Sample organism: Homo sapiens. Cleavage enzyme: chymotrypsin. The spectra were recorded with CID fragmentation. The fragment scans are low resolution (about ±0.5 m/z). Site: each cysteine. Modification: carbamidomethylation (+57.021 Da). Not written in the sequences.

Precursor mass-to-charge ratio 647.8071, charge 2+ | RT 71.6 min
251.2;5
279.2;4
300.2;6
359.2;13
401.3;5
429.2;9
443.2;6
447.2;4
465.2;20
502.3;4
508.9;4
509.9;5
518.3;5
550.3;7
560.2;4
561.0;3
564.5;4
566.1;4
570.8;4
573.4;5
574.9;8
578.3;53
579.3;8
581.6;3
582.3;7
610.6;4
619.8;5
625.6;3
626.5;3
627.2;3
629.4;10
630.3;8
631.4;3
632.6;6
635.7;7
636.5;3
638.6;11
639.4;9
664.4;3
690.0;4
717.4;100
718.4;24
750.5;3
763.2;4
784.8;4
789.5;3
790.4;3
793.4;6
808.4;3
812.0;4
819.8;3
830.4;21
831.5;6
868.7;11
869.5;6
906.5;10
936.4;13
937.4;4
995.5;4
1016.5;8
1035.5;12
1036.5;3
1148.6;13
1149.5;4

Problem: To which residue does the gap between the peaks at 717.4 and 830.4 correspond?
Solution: The residue mass of leucine or isoleucine (L/I) is 113.1, which matches the gap of 113.0.

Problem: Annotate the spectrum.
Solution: 359.2 -> y3 +PRS; 717.4 -> y6 +PNF; 830.4 -> y7 +I; 1016.5 -> y9 +GE; 279.2 -> b2 +DY; 465.2 -> b4 +GE; 578.3 -> b5 +I; 936.4 -> b8 +PNF; 447.2 -> b4-H2O; 251.2 -> a2; 550.3 -> a5; 638.6 -> precursor-H2O++; 579.3 -> b5 isotope; 718.4 -> y6 isotope; 831.5 -> y7 isotope; 937.4 -> b8 isotope

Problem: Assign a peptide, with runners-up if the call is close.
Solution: DYGEIPNFPRS
Reliability: 0.99
Other candidates: -

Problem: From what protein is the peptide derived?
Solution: Purine nucleoside phosphorylase (PNP, P00491), residues 49 to 59.